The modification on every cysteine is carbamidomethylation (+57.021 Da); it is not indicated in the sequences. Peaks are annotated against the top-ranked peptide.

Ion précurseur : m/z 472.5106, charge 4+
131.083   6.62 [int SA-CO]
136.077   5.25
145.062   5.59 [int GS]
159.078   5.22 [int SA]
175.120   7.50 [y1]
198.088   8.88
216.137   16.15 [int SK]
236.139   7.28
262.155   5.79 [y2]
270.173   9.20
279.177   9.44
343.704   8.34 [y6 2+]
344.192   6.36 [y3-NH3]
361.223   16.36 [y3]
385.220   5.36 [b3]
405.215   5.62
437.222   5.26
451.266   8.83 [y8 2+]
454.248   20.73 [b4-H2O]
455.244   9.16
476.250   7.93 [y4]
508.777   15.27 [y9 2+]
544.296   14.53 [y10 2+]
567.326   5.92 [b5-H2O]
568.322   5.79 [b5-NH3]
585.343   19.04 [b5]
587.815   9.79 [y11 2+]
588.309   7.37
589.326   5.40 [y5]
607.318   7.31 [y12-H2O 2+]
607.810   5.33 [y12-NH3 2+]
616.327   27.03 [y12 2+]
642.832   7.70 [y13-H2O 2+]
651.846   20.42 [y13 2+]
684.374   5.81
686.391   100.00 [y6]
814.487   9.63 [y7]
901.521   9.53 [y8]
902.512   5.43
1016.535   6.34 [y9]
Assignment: KQQSIAGSADSKPIDVSR
Confidence: 99%
Not ruled out: none
Chemical formula: C78H135N25O29 | Calculated monoisotopic mass: 1885.9858 Da | Cleavages seen: 14 of 17 | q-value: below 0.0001 | Protein's organism: Homo sapiens | Measured neutral mass: 1886.013 Da | Order taken from the database: K1-Q3, S4-I5

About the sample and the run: The biological material was derived from Homo sapiens. Recorded for this sample: strain: HK-2; material: cells. Digest: trypsin. Spectra were recorded on Q Exactive using HCD fragmentation.